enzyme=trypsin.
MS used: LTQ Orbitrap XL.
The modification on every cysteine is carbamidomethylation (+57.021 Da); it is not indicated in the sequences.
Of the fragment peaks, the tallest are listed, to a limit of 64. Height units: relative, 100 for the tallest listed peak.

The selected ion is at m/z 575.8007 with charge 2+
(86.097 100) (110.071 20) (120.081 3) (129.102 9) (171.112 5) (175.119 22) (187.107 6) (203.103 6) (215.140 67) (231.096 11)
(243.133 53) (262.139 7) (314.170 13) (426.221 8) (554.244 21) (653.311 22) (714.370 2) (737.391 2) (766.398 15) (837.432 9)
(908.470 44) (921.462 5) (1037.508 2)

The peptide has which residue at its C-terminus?
That is lysine (K).

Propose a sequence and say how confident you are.
1) LEAAIVYEDK 99%

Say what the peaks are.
[(262.139, "y2"), (554.244, "y4"), (653.311, "y5"), (766.398, "y6"), (837.432, "y7"), (908.470, "y8"), (1037.508, "y9"), (243.133, "b2"), (314.170, "b3"), (129.102, "y1-H2O"), (215.140, "a2"), (86.097, "imm. L/I")]

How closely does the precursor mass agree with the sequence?
The deviation from the calculated m/z of 575.8032 is -4.3 ppm.

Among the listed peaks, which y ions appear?
y2, y4, y5, y6, y7, y8 and y9.

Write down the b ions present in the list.
b2 and b3.